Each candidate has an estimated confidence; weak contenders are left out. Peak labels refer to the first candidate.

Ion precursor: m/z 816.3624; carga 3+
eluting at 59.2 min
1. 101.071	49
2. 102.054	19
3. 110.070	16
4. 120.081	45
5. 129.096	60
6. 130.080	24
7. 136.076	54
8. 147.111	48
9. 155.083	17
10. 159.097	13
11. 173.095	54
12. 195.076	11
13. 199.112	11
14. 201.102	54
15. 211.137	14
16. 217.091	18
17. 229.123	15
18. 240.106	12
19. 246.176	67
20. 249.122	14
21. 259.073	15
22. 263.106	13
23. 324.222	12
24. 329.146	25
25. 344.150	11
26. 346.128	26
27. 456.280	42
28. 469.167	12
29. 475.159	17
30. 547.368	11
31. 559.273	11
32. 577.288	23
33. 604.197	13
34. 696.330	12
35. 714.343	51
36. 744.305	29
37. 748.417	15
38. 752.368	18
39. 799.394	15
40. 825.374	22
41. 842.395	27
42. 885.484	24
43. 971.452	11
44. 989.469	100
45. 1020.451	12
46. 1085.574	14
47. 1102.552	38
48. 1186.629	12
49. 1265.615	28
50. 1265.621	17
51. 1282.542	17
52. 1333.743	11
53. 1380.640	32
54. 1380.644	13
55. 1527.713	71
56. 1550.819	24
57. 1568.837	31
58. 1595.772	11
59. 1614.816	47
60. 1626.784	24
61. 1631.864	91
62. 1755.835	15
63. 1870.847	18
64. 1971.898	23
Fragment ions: 147.111 is y1 +K | 577.288 is y5 | 714.343 is y6 +H | 842.395 is y7 +Q | 989.469 is y8 +F | 1102.552 is y9 +I | 1265.615 is y10 +Y | 1380.644 is y11 +D | 1527.713 is y12 +F | 1626.784 is y13 +V | 1755.835 is y14 +E | 1870.847 is y15 +D | 1971.898 is y16 +T | 329.146 is b3 +AEQ | 559.273 is y5-H2O | 696.330 is y6-H2O | 825.374 is y7-NH3 | 971.452 is y8-H2O | 173.095 is a2 | 469.167 is int(HTDD) | 101.071 is imm. Q | 102.054 is imm. E | 110.070 is imm. H | 120.081 is imm. F | 136.076 is imm. Y
ID: AEQM(+15.99)TDEVFDYIFQHTDDVK
Est. probability: 99%
Modifications: oxidation on M4
Molecular formula: C107H155N25O39S
Calculated mass: 2446.0635 Da
Intensity explained: 47%
Bonds covered: 14 of 19
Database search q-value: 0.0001
Neutral mass: 2446.065 Da
Residues the ladder does not order: A1-Q3, T16-V19

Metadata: Proteolysis was carried out with trypsin.